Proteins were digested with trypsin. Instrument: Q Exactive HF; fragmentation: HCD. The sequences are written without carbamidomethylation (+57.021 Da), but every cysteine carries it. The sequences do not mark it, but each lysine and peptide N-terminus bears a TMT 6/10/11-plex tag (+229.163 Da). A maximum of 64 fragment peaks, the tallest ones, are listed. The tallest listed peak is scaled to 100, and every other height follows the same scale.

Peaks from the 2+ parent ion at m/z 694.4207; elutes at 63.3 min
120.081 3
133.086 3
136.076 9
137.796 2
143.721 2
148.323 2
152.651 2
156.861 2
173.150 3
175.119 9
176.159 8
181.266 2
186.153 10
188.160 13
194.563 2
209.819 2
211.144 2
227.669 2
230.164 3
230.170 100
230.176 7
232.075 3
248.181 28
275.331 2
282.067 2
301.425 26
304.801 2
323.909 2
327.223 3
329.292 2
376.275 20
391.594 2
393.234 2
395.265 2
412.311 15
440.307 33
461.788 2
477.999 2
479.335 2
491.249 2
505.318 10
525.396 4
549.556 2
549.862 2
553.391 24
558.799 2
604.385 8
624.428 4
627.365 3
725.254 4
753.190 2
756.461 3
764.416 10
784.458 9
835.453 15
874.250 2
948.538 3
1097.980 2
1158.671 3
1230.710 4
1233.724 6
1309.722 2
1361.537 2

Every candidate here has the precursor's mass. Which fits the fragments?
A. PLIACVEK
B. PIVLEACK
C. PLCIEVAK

Answer: A

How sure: secure, 99%
Labelled peaks:
230.170	intact tag
327.223	b1
376.275	y1
412.311	a2
440.307	b2
505.318	y2
525.396	a3
553.391	b3
604.385	y3
624.428	b4
756.461	a5
764.416	y4
784.458	b5
835.453	y5
948.538	y6